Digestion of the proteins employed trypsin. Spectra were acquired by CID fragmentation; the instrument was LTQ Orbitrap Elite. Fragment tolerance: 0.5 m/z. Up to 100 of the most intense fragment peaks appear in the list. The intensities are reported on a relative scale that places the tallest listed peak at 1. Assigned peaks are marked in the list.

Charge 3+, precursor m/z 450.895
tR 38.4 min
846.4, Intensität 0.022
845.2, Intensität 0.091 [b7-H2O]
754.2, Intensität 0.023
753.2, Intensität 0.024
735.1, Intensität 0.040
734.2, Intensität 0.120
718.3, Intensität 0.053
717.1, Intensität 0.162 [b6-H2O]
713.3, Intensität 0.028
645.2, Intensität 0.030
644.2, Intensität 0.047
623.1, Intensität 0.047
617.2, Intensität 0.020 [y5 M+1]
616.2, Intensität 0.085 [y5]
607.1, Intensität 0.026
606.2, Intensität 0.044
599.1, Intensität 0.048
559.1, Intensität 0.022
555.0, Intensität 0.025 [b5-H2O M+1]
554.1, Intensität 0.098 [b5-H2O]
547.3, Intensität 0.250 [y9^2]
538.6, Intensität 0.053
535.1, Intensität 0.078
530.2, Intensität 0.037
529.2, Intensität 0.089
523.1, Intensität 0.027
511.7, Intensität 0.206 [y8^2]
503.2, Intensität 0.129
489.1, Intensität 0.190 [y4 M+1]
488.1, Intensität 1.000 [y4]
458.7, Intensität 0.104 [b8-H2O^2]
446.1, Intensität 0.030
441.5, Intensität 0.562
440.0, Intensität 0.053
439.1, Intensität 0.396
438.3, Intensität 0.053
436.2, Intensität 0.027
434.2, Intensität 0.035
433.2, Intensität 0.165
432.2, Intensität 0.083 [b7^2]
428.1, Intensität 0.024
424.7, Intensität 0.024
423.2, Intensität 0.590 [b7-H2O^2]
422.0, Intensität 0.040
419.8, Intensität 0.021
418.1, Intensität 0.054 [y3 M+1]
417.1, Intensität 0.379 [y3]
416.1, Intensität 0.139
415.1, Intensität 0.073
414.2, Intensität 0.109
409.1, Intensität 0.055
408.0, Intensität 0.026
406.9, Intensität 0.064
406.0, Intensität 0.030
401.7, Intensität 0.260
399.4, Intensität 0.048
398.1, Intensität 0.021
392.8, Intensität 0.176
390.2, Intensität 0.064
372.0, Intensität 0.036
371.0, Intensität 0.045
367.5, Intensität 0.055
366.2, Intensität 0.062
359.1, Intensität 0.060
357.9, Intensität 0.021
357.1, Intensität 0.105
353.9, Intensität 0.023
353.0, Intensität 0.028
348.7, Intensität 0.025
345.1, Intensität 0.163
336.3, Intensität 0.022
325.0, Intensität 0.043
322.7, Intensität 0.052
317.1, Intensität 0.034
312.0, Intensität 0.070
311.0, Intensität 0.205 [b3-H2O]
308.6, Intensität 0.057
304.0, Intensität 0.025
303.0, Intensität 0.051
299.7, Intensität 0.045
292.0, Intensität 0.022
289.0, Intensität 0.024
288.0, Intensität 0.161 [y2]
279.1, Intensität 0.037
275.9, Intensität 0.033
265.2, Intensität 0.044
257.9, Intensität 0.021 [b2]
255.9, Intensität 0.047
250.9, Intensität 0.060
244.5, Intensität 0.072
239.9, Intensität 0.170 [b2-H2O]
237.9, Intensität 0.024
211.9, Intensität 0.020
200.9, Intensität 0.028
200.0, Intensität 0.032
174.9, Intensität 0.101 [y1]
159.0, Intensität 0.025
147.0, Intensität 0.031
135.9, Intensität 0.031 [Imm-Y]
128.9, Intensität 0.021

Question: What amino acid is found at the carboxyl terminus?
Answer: R, that is, arginine.

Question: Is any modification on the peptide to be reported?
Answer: No modification to report.

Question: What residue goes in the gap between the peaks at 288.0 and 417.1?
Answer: The distance between the peaks is 129.1, which fits the residue mass of glutamate (E), 129.0.

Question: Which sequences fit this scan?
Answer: EQAKDYQAELR (confidence 99%)

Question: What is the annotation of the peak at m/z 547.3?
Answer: m/z 547.3 corresponds to y9^2, i.e. the last 9 residues (AKDYQAELR), charge 2+.